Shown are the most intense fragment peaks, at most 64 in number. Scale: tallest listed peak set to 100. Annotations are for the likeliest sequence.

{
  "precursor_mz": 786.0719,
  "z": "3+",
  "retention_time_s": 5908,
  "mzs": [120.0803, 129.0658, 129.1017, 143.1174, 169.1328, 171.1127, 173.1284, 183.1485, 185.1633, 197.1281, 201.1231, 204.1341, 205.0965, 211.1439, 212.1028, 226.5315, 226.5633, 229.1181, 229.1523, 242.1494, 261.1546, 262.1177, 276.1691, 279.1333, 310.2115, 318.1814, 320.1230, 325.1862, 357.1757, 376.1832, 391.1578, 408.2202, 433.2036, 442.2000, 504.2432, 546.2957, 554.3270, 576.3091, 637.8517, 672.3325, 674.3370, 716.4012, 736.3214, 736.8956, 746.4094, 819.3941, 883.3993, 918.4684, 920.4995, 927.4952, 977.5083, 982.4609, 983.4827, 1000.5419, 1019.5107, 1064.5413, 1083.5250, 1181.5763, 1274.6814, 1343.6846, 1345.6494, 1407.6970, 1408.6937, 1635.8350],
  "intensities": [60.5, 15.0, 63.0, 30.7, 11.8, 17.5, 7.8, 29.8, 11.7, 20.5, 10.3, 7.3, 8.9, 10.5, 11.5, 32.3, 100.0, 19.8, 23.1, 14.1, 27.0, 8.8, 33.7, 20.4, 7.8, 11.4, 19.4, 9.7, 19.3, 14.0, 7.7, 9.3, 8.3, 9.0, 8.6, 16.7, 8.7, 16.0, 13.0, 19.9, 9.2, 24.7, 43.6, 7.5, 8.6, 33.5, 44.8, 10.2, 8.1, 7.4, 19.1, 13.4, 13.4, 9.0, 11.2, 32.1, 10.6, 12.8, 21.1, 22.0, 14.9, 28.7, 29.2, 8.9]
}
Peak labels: y2 (204.1341); y3 (261.1546); y4 (376.1832); y8 (736.3214); y9 (883.3993); y9++ (442.2000); y10 (982.4609); y11 (1083.5250); y14 (1407.6970); b2 (129.0658); b3 (242.1494); b4 (357.1757); b5 (504.2432); y1-H2O (129.1017); y8-CH4SO (672.3325); y9-CH4SO (819.3941); y9-H2O++ (433.2036); y11-CH4SO (1019.5107); y14-CH4SO (1343.6846); y18-NH3++ (918.4684); int. FGG (262.1177); int. FGI (318.1814); int. DFG (320.1230); int. PNL (325.1862); F immonium (120.0803); y14 M+1 (1408.6937)
Possible sequences:
1. GALDFGIFKPNLTVFGGM(ox)VDGGK (99%)
Modifications: oxidation on M18 | Molecular formula: C108H166N26O31S | Error: +0.2 ppm | Explained intensity: 45% | Backbone bonds with an ion: 12 of 22 | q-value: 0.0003 | Protein match: Uncharacterized protein (CBS1_07155, A0AAE5XCQ6) | Residues: 199-221 | Order not shown by the fragments: G1-A2, G6-K9, P10-L12, G16-V19, G22-K23

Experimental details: Taxon: Fervidobacterium changbaicum. Conditions of this sample: strain: CBS-1; genome: CP026721. The proteins had been digested by trypsin. The instrument was Orbitrap Exploris 480.